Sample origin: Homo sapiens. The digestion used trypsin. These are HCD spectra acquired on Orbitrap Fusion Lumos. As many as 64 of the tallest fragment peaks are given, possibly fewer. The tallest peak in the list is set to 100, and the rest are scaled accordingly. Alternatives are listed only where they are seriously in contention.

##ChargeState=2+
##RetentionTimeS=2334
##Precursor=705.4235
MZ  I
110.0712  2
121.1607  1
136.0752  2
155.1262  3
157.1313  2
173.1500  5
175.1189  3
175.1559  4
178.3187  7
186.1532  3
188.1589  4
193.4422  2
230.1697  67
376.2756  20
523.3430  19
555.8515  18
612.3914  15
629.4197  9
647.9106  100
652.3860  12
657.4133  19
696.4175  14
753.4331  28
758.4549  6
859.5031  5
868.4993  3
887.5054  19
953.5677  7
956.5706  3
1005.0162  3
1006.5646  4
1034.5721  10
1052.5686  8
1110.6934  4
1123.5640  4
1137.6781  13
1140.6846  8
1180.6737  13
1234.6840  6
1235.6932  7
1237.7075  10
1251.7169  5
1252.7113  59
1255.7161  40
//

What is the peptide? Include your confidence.
  DALK(tmt)TEFK(tmt)	high, 99%

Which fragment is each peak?
647.9106 → y7²⁺
230.1697 → whole tag
753.4331 → y4
376.2756 → y1
523.3430 → y2
887.5054 → b6
657.4133 → b4
555.8515 → y5²⁺
612.3914 → y6²⁺
696.4175 → prec-H2O²⁺
652.3860 → y3
1034.5721 → b7
629.4197 → a4
758.4549 → b5
859.5031 → a6
1110.6934 → y5

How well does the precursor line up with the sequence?
Referenced to the computed m/z of 705.4239, the error is -0.5 ppm.

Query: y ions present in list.
y1, y2, y3, y4, y5, y6 and y7.

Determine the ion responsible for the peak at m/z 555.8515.
The ion at m/z 555.8515 is y5²⁺, corresponding to the last 5 residues (KTEFK), charge 2+.